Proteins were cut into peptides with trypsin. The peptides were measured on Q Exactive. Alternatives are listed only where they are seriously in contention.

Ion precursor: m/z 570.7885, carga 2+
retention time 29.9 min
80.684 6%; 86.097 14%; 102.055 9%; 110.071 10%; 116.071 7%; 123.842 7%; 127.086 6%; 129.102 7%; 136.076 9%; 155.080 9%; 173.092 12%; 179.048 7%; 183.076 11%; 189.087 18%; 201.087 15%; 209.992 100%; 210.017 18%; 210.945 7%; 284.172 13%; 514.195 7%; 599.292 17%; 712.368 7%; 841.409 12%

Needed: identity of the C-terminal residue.
Lysine (K)

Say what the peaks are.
[(599.292, "y4"), (201.087, "b2"), (86.097, "immonium L/I"), (284.172, "y2"), (173.092, "a2"), (841.409, "y6"), (183.076, "b2-H2O"), (110.071, "immonium H"), (102.055, "a1"), (712.368, "y5"), (129.102, "y1-H2O")]

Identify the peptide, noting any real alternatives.
  EAVEIWEHK: 0.99

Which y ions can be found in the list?
y2, y4, y5 and y6.

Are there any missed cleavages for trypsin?
No.